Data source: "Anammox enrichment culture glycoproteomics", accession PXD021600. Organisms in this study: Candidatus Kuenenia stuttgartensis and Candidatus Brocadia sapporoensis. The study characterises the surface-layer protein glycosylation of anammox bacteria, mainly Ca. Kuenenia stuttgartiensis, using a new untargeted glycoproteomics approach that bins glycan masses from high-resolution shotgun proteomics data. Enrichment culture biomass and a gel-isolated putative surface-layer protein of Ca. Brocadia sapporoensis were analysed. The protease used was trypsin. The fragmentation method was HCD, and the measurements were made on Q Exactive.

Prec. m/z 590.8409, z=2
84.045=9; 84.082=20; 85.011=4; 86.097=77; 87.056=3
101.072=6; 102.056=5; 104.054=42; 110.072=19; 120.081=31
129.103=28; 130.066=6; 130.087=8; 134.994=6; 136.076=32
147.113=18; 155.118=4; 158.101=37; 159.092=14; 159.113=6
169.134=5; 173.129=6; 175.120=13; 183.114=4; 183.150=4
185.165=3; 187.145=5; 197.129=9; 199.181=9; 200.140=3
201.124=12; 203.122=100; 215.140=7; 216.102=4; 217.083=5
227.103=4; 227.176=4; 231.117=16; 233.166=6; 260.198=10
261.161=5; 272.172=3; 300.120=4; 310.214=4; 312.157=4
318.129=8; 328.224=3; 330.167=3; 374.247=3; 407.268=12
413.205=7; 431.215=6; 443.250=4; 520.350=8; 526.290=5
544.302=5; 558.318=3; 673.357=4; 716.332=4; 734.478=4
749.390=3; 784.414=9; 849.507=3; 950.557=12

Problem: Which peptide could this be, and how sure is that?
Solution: MVTDTILFLK (very high)

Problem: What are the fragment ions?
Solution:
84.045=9 [?]; 84.082=20 [immonium K-NH3]; 85.011=4 [?]; 86.097=77 [immonium L/I]; 87.056=3 [?]
101.072=6 [?]; 102.056=5 [?]; 104.054=42 [immonium M]; 110.072=19 [?]; 120.081=31 [immonium F]
129.103=28 [y1-H2O+]; 130.066=6 [?]; 130.087=8 [y1-NH3+]; 134.994=6 [?]; 136.076=32 [?]
147.113=18 [y1+]; 155.118=4 [?]; 158.101=37 [?]; 159.092=14 [?]; 159.113=6 [?]
169.134=5 [?]; 173.129=6 [int(VT-CO)]; 175.120=13 [?]; 183.114=4 [int(VT-H2O)]; 183.150=4 [?]
185.165=3 [?]; 187.145=5 [int(TI-CO)]; 197.129=9 [int(TI-H2O)]; 199.181=9 [int(IL-CO)]; 200.140=3 [?]
201.124=12 [int(VT)]; 203.122=100 [a2+]; 215.140=7 [int(TI)]; 216.102=4 [?]; 217.083=5 [int(TD)]
227.103=4 [?]; 227.176=4 [int(IL)]; 231.117=16 [b2+]; 233.166=6 [int(LF-CO)]; 260.198=10 [y2+]
261.161=5 [int(LF)]; 272.172=3 [?]; 300.120=4 [int(TDT-H2O)]; 310.214=4 [int(TIL-H2O)]; 312.157=4 [int(DTI-H2O)]
318.129=8 [int(TDT)]; 328.224=3 [int(TIL)]; 330.167=3 [int(DTI)]; 374.247=3 [int(ILF)]; 407.268=12 [y3+]
413.205=7 [?]; 431.215=6 [int(TDTI)]; 443.250=4 [int(DTIL)]; 520.350=8 [y4+]; 526.290=5 [?]
544.302=5 [?]; 558.318=3 [?]; 673.357=4 [?]; 716.332=4 [?]; 734.478=4 [y6+]
749.390=3 [?]; 784.414=9 [?]; 849.507=3 [y7+]; 950.557=12 [y8+]

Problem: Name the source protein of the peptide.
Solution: Citramalate synthase (leuA, Q1Q5P8, Kuenenia stuttgartiensis), residues 136 to 145; the same sequence is also encoded elsewhere (other genes: 2).

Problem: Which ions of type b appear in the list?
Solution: b2.

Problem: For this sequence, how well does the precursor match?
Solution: +8.4 ppm, based on a calculated m/z of 590.8359.